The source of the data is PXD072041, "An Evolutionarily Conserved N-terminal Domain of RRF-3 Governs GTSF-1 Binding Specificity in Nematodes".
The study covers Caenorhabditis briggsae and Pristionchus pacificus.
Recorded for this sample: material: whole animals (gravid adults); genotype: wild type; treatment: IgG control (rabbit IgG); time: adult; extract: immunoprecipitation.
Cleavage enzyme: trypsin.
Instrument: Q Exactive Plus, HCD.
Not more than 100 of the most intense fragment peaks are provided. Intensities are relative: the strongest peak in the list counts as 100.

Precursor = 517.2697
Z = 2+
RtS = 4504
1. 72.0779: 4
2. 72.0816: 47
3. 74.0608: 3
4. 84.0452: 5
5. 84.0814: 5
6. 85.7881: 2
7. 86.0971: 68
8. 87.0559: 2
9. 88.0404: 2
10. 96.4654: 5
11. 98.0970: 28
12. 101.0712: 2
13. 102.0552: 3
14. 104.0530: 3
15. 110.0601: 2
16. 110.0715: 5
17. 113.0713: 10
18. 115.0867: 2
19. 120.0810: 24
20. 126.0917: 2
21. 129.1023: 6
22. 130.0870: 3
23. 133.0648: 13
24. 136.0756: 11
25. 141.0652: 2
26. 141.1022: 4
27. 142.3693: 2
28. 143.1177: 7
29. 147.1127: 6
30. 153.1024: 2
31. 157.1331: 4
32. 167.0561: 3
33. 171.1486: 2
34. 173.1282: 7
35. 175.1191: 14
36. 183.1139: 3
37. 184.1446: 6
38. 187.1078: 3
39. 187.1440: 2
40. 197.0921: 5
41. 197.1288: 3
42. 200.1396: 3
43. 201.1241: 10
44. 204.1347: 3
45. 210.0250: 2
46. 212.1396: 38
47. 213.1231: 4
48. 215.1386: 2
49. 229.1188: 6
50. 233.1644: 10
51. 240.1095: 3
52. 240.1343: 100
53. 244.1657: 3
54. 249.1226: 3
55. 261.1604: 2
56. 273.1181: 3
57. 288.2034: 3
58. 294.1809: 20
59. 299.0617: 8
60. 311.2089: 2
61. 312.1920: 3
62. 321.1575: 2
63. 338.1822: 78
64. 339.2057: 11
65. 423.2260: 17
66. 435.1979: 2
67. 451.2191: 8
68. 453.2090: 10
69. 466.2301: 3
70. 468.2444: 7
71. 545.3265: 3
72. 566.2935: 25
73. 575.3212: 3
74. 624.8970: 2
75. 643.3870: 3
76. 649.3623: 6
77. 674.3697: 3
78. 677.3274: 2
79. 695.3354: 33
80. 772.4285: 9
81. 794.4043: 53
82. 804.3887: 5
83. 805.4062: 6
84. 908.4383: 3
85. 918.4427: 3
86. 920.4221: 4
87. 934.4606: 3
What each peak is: 240.13 b2, 338.18 y2, 86.10 imm(L/I), 794.40 y6, 72.08 imm(V), 212.14 a2, 695.34 y5, 98.10 a1, 566.29 y4, 175.12 y1, 136.08 imm(Y), 339.21 b3, 453.21 y3, 201.12 int. VE-CO, 451.22 b4-NH3, 468.24 b4, 229.12 int. VE, 84.05 imm(E-H2O), 102.06 imm(E), 126.09 b1, 677.33 y5-H2O, 88.04 imm(D), 311.21 a3, 435.20 y3-H2O, 87.06 imm(N), 321.16 y2-NH3
Interpretation: [Delta:H(2)C(2)]-VNVELDYR (probable)
PTMs: an acetaldehyde adduct on the N-terminus
Calculated mass: 1032.5240 Da
Error: +0.8 ppm
From protein: Basement membrane-specific heparan sulfate proteoglycan core protein (WBGene00099475, A0A8R1YA67)
Position in protein: 1656-1663
Observed mass: 1032.525 Da
Residues the ladder does not order: none